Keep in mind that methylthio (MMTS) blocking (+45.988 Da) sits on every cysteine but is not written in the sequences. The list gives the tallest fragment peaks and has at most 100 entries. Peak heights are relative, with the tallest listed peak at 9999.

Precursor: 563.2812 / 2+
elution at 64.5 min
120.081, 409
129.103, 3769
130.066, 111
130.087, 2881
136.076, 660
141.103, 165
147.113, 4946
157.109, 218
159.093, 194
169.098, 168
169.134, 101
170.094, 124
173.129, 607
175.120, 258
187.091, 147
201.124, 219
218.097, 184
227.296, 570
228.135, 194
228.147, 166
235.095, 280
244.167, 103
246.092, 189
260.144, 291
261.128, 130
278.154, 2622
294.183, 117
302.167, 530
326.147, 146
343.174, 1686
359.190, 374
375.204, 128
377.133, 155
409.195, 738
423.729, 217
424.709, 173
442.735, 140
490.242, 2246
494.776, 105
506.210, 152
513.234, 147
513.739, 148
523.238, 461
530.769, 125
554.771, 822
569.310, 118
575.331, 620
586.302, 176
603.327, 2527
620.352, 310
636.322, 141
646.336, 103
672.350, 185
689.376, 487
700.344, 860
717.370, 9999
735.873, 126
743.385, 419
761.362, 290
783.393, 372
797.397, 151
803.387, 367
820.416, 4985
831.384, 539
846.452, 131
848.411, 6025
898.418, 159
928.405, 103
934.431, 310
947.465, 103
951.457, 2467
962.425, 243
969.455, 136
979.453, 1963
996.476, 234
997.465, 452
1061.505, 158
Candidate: RADFLNMMK
Est. probability: 0.99
Other candidates: none close
Precursor error: +0.7 ppm; Cleavages seen: 8 of 8; Order not shown by the fragments: none
Identified fragments: 120.08 [Imm-F], 129.10 [y1-H2O], 130.09 [y1-NH3], 147.11 [y1], 218.10 [int(NM-CO)], 228.14 [int(LN)], 228.15 [b2], 246.09 [int(NM)], 260.14 [y2-H2O], 261.13 [y2-NH3], 278.15 [y2], 302.17 [b5++], 326.15 [b3-NH3], 343.17 [b3], 359.19 [b6++], 375.20 [int(FLN)], 377.13 [int(NMM)], 409.20 [y3], 424.71 [b7++], 490.24 [b4], 506.21 [y4-NH3], 523.24 [y4], 554.77 [p-NH3++], 575.33 [a5], 586.30 [b5-NH3], 603.33 [b5], 636.32 [y5], 689.38 [a6], 700.34 [b6-NH3], 717.37 [b6], 783.39 [y6], 820.42 [a7], 831.38 [b7-NH3], 848.41 [b7], 898.42 [y7], 951.46 [a8], 962.43 [b8-NH3], 969.46 [y8], 979.45 [b8]

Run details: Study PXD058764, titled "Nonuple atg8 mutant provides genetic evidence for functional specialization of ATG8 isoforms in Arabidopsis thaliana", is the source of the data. Source organism: Arabidopsis thaliana. Sample details: strain: Col-0; material: seedlings, 7-day-old; extract: streptavidin pull-down of biotinylated proteins, on-bead trypsin digest. Cleavage enzyme: trypsin. The fragmentation method was HCD, and the measurements were made on Orbitrap Exploris 480.